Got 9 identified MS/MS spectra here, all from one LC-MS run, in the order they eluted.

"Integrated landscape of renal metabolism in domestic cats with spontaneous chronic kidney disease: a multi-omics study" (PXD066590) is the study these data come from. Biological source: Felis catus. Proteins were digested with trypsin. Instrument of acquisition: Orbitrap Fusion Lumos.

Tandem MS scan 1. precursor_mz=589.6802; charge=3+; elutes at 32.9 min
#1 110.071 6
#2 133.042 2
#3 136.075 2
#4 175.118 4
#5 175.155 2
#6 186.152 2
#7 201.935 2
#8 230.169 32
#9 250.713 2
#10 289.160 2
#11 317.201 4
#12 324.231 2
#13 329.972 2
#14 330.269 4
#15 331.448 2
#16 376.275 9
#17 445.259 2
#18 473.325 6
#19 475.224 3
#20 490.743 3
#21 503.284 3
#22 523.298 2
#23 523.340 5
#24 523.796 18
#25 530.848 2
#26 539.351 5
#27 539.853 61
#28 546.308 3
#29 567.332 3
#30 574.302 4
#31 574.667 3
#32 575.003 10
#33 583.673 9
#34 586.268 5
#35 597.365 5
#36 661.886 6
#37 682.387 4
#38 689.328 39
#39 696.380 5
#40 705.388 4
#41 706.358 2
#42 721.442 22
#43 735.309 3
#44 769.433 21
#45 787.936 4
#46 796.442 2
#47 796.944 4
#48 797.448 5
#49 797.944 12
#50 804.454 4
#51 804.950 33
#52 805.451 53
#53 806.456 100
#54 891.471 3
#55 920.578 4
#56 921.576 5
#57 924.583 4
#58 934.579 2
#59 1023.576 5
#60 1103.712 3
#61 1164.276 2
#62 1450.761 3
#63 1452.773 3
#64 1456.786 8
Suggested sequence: (+229.16)-SQEDK(+229.16)PTFK(+229.16)
Confidence: very strong
Elemental formula: C71[13C]12H134N15[15N]3O23 | Precursor mass error: +0.3 ppm | Matched intensity: 38%
Fragment annotation:
#1 110.071 6 <?>
#2 133.042 2 <?>
#3 136.075 2 <?>
#4 175.118 4 <?>
#5 175.155 2 <?>
#6 186.152 2 <?>
#7 201.935 2 <?>
#8 230.169 32 <whole tag>
#9 250.713 2 <?>
#10 289.160 2 <?>
#11 317.201 4 <b1>
#12 324.231 2 <?>
#13 329.972 2 <?>
#14 330.269 4 <?>
#15 331.448 2 <?>
#16 376.275 9 <y1>
#17 445.259 2 <b2>
#18 473.325 6 <?>
#19 475.224 3 <?>
#20 490.743 3 <?>
#21 503.284 3 <?>
#22 523.298 2 <?>
#23 523.340 5 <y2>
#24 523.796 18 <b5^2>
#25 530.848 2 <y5-H2O^2>
#26 539.351 5 <?>
#27 539.853 61 <y5^2>
#28 546.308 3 <a3>
#29 567.332 3 <?>
#30 574.302 4 <b3>
#31 574.667 3 <?>
#32 575.003 10 <?>
#33 583.673 9 <p-H2O^3>
#34 586.268 5 <?>
#35 597.365 5 <y6^2>
#36 661.886 6 <y7^2>
#37 682.387 4 <?>
#38 689.328 39 <b4>
#39 696.380 5 <b8^2>
#40 705.388 4 <?>
#41 706.358 2 <?>
#42 721.442 22 <y4>
#43 735.309 3 <?>
#44 769.433 21 <?>
#45 787.936 4 <?>
#46 796.442 2 <?>
#47 796.944 4 <?>
#48 797.448 5 <?>
#49 797.944 12 <?>
#50 804.454 4 <?>
#51 804.950 33 <?>
#52 805.451 53 <?>
#53 806.456 100 <?>
#54 891.471 3 <?>
#55 920.578 4 <?>
#56 921.576 5 <?>
#57 924.583 4 <?>
#58 934.579 2 <?>
#59 1023.576 5 <?>
#60 1103.712 3 <?>
#61 1164.276 2 <?>
#62 1450.761 3 <?>
#63 1452.773 3 <?>
#64 1456.786 8 <?>

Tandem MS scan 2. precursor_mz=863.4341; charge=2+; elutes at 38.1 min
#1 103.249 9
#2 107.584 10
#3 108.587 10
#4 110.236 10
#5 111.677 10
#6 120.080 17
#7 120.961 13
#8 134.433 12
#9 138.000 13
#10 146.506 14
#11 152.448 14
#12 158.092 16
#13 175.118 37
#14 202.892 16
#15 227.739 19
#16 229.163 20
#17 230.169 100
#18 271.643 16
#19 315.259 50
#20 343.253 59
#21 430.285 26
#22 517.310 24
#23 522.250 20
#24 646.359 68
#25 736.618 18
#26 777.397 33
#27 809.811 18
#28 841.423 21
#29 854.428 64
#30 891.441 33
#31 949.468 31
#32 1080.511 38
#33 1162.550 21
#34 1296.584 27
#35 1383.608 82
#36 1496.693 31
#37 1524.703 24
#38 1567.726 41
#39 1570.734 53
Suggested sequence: (+229.16)-LSSEMNTSTVNSAR
Confidence: very strong
Elemental formula: C66[13C]4H121N20[15N]O27S | Precursor mass error: -1.7 ppm | Matched intensity: 60%
Fragment annotation:
#1 103.249 9 <?>
#2 107.584 10 <?>
#3 108.587 10 <?>
#4 110.236 10 <?>
#5 111.677 10 <?>
#6 120.080 17 <?>
#7 120.961 13 <?>
#8 134.433 12 <?>
#9 138.000 13 <?>
#10 146.506 14 <?>
#11 152.448 14 <?>
#12 158.092 16 <y1-NH3>
#13 175.118 37 <y1>
#14 202.892 16 <?>
#15 227.739 19 <?>
#16 229.163 20 <?>
#17 230.169 100 <whole tag>
#18 271.643 16 <?>
#19 315.259 50 <a1>
#20 343.253 59 <b1>
#21 430.285 26 <b2>
#22 517.310 24 <?>
#23 522.250 20 <?>
#24 646.359 68 <b4>
#25 736.618 18 <?>
#26 777.397 33 <b5>
#27 809.811 18 <?>
#28 841.423 21 <?>
#29 854.428 64 <p-H2O^2>
#30 891.441 33 <b6>
#31 949.468 31 <y9>
#32 1080.511 38 <y10>
#33 1162.550 21 <b9-H2O>
#34 1296.584 27 <y12>
#35 1383.608 82 <y13>
#36 1496.693 31 <?>
#37 1524.703 24 <?>
#38 1567.726 41 <?>
#39 1570.734 53 <?>

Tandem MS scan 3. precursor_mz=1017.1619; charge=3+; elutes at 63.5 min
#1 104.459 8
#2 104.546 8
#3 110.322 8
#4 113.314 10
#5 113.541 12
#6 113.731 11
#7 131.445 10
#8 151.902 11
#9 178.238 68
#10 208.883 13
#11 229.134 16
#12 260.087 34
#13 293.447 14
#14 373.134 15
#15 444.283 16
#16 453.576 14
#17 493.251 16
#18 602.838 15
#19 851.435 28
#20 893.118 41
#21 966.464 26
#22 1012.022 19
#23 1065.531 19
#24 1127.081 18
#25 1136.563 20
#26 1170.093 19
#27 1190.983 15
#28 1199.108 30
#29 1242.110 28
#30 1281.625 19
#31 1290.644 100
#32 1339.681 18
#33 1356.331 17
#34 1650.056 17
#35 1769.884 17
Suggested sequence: (+42.01)-ASDGPPSGSSAAPRPLHSAQAVDVASASNFR
Confidence: strong
Elemental formula: C128H201N41O46 | Precursor mass error: -0.3 ppm | Matched intensity: 43%
Fragment annotation:
#1 104.459 8 <?>
#2 104.546 8 <?>
#3 110.322 8 <?>
#4 113.314 10 <?>
#5 113.541 12 <?>
#6 113.731 11 <?>
#7 131.445 10 <?>
#8 151.902 11 <?>
#9 178.238 68 <?>
#10 208.883 13 <?>
#11 229.134 16 <?>
#12 260.087 34 <internal-SDG>
#13 293.447 14 <?>
#14 373.134 15 <b4>
#15 444.283 16 <?>
#16 453.576 14 <?>
#17 493.251 16 <?>
#18 602.838 15 <?>
#19 851.435 28 <y8>
#20 893.118 41 <?>
#21 966.464 26 <y9>
#22 1012.022 19 <y19^2>
#23 1065.531 19 <y10>
#24 1127.081 18 <?>
#25 1136.563 20 <y11>
#26 1170.093 19 <y23^2>
#27 1190.983 15 <?>
#28 1199.108 30 <?>
#29 1242.110 28 <y25^2>
#30 1281.625 19 <?>
#31 1290.644 100 <y26^2>
#32 1339.681 18 <?>
#33 1356.331 17 <?>
#34 1650.056 17 <?>
#35 1769.884 17 <y17>

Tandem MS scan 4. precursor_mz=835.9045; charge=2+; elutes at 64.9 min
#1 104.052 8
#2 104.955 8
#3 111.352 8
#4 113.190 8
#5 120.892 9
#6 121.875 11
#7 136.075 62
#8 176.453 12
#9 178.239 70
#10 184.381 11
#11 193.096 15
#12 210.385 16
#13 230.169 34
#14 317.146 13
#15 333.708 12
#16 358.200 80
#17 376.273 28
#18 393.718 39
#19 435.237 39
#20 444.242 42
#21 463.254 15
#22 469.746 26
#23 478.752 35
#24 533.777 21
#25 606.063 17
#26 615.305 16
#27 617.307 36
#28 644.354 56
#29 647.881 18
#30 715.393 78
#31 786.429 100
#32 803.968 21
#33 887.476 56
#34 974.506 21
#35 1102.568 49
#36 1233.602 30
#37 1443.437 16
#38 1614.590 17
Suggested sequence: (+229.16)-GVGSNAATSQMAGGYA
Confidence: strong
Elemental formula: C66[13C]4H112N19[15N]O25S | Precursor mass error: +0.7 ppm | Matched intensity: 44%
Fragment annotation:
#1 104.052 8 <Imm-M>
#2 104.955 8 <?>
#3 111.352 8 <?>
#4 113.190 8 <?>
#5 120.892 9 <?>
#6 121.875 11 <?>
#7 136.075 62 <Imm-Y>
#8 176.453 12 <?>
#9 178.239 70 <?>
#10 184.381 11 <?>
#11 193.096 15 <?>
#12 210.385 16 <?>
#13 230.169 34 <whole tag>
#14 317.146 13 <internal-TSQ>
#15 333.708 12 <?>
#16 358.200 80 <?>
#17 376.273 28 <?>
#18 393.718 39 <?>
#19 435.237 39 <?>
#20 444.242 42 <?>
#21 463.254 15 <?>
#22 469.746 26 <?>
#23 478.752 35 <?>
#24 533.777 21 <?>
#25 606.063 17 <?>
#26 615.305 16 <?>
#27 617.307 36 <?>
#28 644.354 56 <b5>
#29 647.881 18 <?>
#30 715.393 78 <b6>
#31 786.429 100 <b7>
#32 803.968 21 <?>
#33 887.476 56 <b8>
#34 974.506 21 <b9>
#35 1102.568 49 <b10>
#36 1233.602 30 <b11>
#37 1443.437 16 <?>
#38 1614.590 17 <?>

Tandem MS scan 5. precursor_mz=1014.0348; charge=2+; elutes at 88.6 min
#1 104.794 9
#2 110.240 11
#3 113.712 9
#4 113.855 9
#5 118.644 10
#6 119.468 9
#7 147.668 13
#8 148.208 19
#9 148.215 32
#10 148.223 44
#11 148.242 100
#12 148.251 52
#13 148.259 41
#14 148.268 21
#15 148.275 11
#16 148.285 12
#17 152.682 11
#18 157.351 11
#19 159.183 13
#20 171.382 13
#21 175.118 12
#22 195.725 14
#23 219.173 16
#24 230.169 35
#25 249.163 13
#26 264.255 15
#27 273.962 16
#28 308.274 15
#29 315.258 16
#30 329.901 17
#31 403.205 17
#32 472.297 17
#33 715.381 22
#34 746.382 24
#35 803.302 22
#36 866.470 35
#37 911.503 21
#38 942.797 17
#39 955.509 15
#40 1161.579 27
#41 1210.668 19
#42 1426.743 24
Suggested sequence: (+229.16)-LEEGGPVYSPPPEATVR
Confidence: strong
Elemental formula: C88[13C]4H144N21[15N]O29 | Precursor mass error: -1.2 ppm | Matched intensity: 21%
Fragment annotation:
#1 104.794 9 <?>
#2 110.240 11 <?>
#3 113.712 9 <?>
#4 113.855 9 <?>
#5 118.644 10 <?>
#6 119.468 9 <?>
#7 147.668 13 <?>
#8 148.208 19 <?>
#9 148.215 32 <?>
#10 148.223 44 <?>
#11 148.242 100 <?>
#12 148.251 52 <?>
#13 148.259 41 <?>
#14 148.268 21 <?>
#15 148.275 11 <?>
#16 148.285 12 <?>
#17 152.682 11 <?>
#18 157.351 11 <?>
#19 159.183 13 <?>
#20 171.382 13 <?>
#21 175.118 12 <y1>
#22 195.725 14 <?>
#23 219.173 16 <?>
#24 230.169 35 <whole tag>
#25 249.163 13 <?>
#26 264.255 15 <?>
#27 273.962 16 <?>
#28 308.274 15 <?>
#29 315.258 16 <a1>
#30 329.901 17 <?>
#31 403.205 17 <?>
#32 472.297 17 <b2>
#33 715.381 22 <b5>
#34 746.382 24 <?>
#35 803.302 22 <?>
#36 866.470 35 <y8>
#37 911.503 21 <b7>
#38 942.797 17 <?>
#39 955.509 15 <?>
#40 1161.579 27 <?>
#41 1210.668 19 <?>
#42 1426.743 24 <y14>

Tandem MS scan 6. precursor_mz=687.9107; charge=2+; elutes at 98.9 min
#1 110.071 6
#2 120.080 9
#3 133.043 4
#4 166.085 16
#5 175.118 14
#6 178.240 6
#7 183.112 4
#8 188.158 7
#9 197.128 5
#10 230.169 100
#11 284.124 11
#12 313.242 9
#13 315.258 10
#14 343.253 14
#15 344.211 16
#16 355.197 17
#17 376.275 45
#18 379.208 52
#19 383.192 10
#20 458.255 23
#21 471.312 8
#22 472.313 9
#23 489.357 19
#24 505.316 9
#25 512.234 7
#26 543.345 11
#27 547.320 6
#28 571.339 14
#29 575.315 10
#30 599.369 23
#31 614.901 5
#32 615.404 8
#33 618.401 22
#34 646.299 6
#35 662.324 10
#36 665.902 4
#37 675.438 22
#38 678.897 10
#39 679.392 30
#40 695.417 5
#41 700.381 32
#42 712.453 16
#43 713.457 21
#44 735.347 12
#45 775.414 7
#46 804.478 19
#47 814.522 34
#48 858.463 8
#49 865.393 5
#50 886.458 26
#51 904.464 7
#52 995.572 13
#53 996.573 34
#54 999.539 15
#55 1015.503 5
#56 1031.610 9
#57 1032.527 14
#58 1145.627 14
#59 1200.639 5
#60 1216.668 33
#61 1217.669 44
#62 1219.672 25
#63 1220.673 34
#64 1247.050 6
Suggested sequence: (+229.16)-NNIEWLK(+229.16)
Confidence: very strong
Elemental formula: C58[13C]8H105N13[15N]2O16 | Precursor mass error: -0.3 ppm | Matched intensity: 38%
Fragment annotation:
#1 110.071 6 <?>
#2 120.080 9 <?>
#3 133.043 4 <?>
#4 166.085 16 <?>
#5 175.118 14 <?>
#6 178.240 6 <?>
#7 183.112 4 <?>
#8 188.158 7 <?>
#9 197.128 5 <?>
#10 230.169 100 <whole tag>
#11 284.124 11 <?>
#12 313.242 9 <?>
#13 315.258 10 <?>
#14 343.253 14 <?>
#15 344.211 16 <b1>
#16 355.197 17 <?>
#17 376.275 45 <y1>
#18 379.208 52 <?>
#19 383.192 10 <?>
#20 458.255 23 <b2>
#21 471.312 8 <?>
#22 472.313 9 <?>
#23 489.357 19 <y2>
#24 505.316 9 <?>
#25 512.234 7 <?>
#26 543.345 11 <a3>
#27 547.320 6 <?>
#28 571.339 14 <b3>
#29 575.315 10 <?>
#30 599.369 23 <?>
#31 614.901 5 <?>
#32 615.404 8 <?>
#33 618.401 22 <?>
#34 646.299 6 <?>
#35 662.324 10 <?>
#36 665.902 4 <?>
#37 675.438 22 <y3>
#38 678.897 10 <p-H2O^2>
#39 679.392 30 <p-NH3^2>
#40 695.417 5 <?>
#41 700.381 32 <b4>
#42 712.453 16 <?>
#43 713.457 21 <?>
#44 735.347 12 <?>
#45 775.414 7 <?>
#46 804.478 19 <y4>
#47 814.522 34 <?>
#48 858.463 8 <a5>
#49 865.393 5 <?>
#50 886.458 26 <b5>
#51 904.464 7 <?>
#52 995.572 13 <?>
#53 996.573 34 <?>
#54 999.539 15 <b6>
#55 1015.503 5 <?>
#56 1031.610 9 <y6>
#57 1032.527 14 <?>
#58 1145.627 14 <?>
#59 1200.639 5 <?>
#60 1216.668 33 <?>
#61 1217.669 44 <?>
#62 1219.672 25 <?>
#63 1220.673 34 <?>
#64 1247.050 6 <?>
Probable co-eluting peptide: (+229.16)-LQQLPADFGR (2+, m/z 687.39): 175.118 (y1), 379.208 (y3), 471.312 (b2), 599.369 (b3), 662.324 (y6), 712.453 (b4), 995.572 (b7)

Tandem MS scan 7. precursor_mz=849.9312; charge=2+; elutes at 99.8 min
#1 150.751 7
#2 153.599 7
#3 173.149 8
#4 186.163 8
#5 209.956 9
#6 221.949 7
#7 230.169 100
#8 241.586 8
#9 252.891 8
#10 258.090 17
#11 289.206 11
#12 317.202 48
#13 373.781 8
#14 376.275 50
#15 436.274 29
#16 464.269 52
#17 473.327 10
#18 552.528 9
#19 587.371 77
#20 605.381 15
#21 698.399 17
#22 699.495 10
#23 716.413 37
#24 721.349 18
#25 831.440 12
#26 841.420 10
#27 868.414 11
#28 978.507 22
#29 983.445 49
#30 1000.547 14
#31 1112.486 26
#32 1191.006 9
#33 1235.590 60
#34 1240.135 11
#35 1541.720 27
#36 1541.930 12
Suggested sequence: (+229.16)-SFPC(+57.02)FDEPNK(+229.16)
Confidence: very strong
Elemental formula: C71[13C]8H117N15[15N]2O22S | Precursor mass error: -0.6 ppm | Matched intensity: 78%
Fragment annotation:
#1 150.751 7 <?>
#2 153.599 7 <?>
#3 173.149 8 <?>
#4 186.163 8 <?>
#5 209.956 9 <?>
#6 221.949 7 <?>
#7 230.169 100 <whole tag>
#8 241.586 8 <?>
#9 252.891 8 <?>
#10 258.090 17 <internal-PC(+57.02)>
#11 289.206 11 <a1>
#12 317.202 48 <b1>
#13 373.781 8 <?>
#14 376.275 50 <y1>
#15 436.274 29 <a2>
#16 464.269 52 <b2>
#17 473.327 10 <?>
#18 552.528 9 <?>
#19 587.371 77 <y3>
#20 605.381 15 <?>
#21 698.399 17 <y4-H2O>
#22 699.495 10 <?>
#23 716.413 37 <y4>
#24 721.349 18 <b4>
#25 831.440 12 <y5>
#26 841.420 10 <p-NH3^2>
#27 868.414 11 <b5>
#28 978.507 22 <y6>
#29 983.445 49 <b6>
#30 1000.547 14 <?>
#31 1112.486 26 <b7>
#32 1191.006 9 <?>
#33 1235.590 60 <y8>
#34 1240.135 11 <?>
#35 1541.720 27 <?>
#36 1541.930 12 <?>

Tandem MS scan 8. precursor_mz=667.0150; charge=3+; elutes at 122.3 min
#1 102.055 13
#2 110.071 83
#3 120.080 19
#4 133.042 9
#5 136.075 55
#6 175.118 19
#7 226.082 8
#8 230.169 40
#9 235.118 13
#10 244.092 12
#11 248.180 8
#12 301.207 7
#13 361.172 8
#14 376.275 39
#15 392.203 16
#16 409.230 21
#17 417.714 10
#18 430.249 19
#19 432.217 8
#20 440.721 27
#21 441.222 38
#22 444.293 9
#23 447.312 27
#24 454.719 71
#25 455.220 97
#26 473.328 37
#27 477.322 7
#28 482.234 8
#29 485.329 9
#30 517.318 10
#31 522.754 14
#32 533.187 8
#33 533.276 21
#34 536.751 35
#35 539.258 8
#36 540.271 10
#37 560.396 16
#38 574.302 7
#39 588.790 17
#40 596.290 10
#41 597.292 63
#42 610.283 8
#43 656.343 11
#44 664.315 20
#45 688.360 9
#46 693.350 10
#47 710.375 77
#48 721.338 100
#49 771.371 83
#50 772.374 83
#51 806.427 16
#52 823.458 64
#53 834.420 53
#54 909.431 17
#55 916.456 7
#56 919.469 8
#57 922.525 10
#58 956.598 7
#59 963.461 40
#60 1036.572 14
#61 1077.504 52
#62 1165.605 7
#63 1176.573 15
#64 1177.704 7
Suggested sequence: (+229.16)-SSEMGIENVILGMPHR
Confidence: very strong
Elemental formula: C82[13C]4H144N23[15N]O26S2 | Precursor mass error: +0.1 ppm | Matched intensity: 48%
Fragment annotation:
#1 102.055 13 <Imm-E>
#2 110.071 83 <Imm-H>
#3 120.080 19 <?>
#4 133.042 9 <?>
#5 136.075 55 <?>
#6 175.118 19 <y1>
#7 226.082 8 <internal-EN-H2O>
#8 230.169 40 <whole tag>
#9 235.118 13 <internal-PH>
#10 244.092 12 <internal-EN>
#11 248.180 8 <?>
#12 301.207 7 <?>
#13 361.172 8 <?>
#14 376.275 39 <?>
#15 392.203 16 <y3-NH3>
#16 409.230 21 <y3>
#17 417.714 10 <?>
#18 430.249 19 <?>
#19 432.217 8 <?>
#20 440.721 27 <?>
#21 441.222 38 <?>
#22 444.293 9 <?>
#23 447.312 27 <?>
#24 454.719 71 <?>
#25 455.220 97 <?>
#26 473.328 37 <?>
#27 477.322 7 <?>
#28 482.234 8 <?>
#29 485.329 9 <?>
#30 517.318 10 <?>
#31 522.754 14 <?>
#32 533.187 8 <?>
#33 533.276 21 <b3>
#34 536.751 35 <?>
#35 539.258 8 <?>
#36 540.271 10 <y4>
#37 560.396 16 <?>
#38 574.302 7 <y10-H2O^2>
#39 588.790 17 <?>
#40 596.290 10 <?>
#41 597.292 63 <y5>
#42 610.283 8 <?>
#43 656.343 11 <?>
#44 664.315 20 <b4>
#45 688.360 9 <?>
#46 693.350 10 <y6-NH3>
#47 710.375 77 <y6>
#48 721.338 100 <b5>
#49 771.371 83 <?>
#50 772.374 83 <?>
#51 806.427 16 <y7-NH3>
#52 823.458 64 <y7>
#53 834.420 53 <b6>
#54 909.431 17 <?>
#55 916.456 7 <?>
#56 919.469 8 <?>
#57 922.525 10 <y8>
#58 956.598 7 <?>
#59 963.461 40 <b7>
#60 1036.572 14 <y9>
#61 1077.504 52 <b8>
#62 1165.605 7 <y10>
#63 1176.573 15 <b9>
#64 1177.704 7 <?>

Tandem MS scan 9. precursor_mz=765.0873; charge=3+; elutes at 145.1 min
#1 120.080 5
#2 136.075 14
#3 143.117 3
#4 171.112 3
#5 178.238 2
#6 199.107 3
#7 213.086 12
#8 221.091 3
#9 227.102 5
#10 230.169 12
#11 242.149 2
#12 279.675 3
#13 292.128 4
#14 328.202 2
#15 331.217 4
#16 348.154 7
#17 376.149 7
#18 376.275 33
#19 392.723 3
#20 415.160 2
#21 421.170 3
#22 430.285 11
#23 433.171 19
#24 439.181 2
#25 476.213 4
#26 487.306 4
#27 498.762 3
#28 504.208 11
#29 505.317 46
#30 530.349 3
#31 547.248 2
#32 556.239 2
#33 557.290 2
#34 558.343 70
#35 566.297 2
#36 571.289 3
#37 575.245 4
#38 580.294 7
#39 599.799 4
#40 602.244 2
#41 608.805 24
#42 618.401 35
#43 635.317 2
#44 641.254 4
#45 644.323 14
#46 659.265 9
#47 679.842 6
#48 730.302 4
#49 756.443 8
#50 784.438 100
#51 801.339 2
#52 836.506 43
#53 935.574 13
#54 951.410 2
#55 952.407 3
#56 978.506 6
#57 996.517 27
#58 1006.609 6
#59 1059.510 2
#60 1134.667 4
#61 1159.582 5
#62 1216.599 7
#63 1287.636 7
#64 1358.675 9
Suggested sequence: (+229.16)-TVQPEPDYGAAVAFLEK(+229.16)
Confidence: very strong
Elemental formula: C100[13C]8H167N21[15N]2O31 | Precursor mass error: -0.3 ppm | Matched intensity: 83%
Fragment annotation:
#1 120.080 5 <Imm-F>
#2 136.075 14 <Imm-Y>
#3 143.117 3 <internal-AV-CO>
#4 171.112 3 <internal-AV>
#5 178.238 2 <?>
#6 199.107 3 <internal-PE-CO>
#7 213.086 12 <internal-PD>
#8 221.091 3 <internal-YG>
#9 227.102 5 <internal-PE>
#10 230.169 12 <whole tag>
#11 242.149 2 <internal-AAV>
#12 279.675 3 <?>
#13 292.128 4 <internal-YGA>
#14 328.202 2 <?>
#15 331.217 4 <b1>
#16 348.154 7 <?>
#17 376.149 7 <internal-PDY>
#18 376.275 33 <y1>
#19 392.723 3 <?>
#20 415.160 2 <?>
#21 421.170 3 <?>
#22 430.285 11 <b2>
#23 433.171 19 <internal-PDYG>
#24 439.181 2 <internal-PEPD>
#25 476.213 4 <?>
#26 487.306 4 <y2-H2O>
#27 498.762 3 <?>
#28 504.208 11 <internal-PDYGA>
#29 505.317 46 <y2>
#30 530.349 3 <a3>
#31 547.248 2 <?>
#32 556.239 2 <?>
#33 557.290 2 <?>
#34 558.343 70 <b3>
#35 566.297 2 <?>
#36 571.289 3 <?>
#37 575.245 4 <internal-PDYGAA>
#38 580.294 7 <?>
#39 599.799 4 <?>
#40 602.244 2 <internal-PEPDY>
#41 608.805 24 <?>
#42 618.401 35 <y3>
#43 635.317 2 <?>
#44 641.254 4 <?>
#45 644.323 14 <?>
#46 659.265 9 <internal-PEPDYG>
#47 679.842 6 <?>
#48 730.302 4 <?>
#49 756.443 8 <a5>
#50 784.438 100 <b5>
#51 801.339 2 <?>
#52 836.506 43 <y5>
#53 935.574 13 <y6>
#54 951.410 2 <?>
#55 952.407 3 <?>
#56 978.506 6 <b7-H2O>
#57 996.517 27 <b7>
#58 1006.609 6 <y7>
#59 1059.510 2 <?>
#60 1134.667 4 <y9>
#61 1159.582 5 <b8>
#62 1216.599 7 <b9>
#63 1287.636 7 <b10>
#64 1358.675 9 <b11>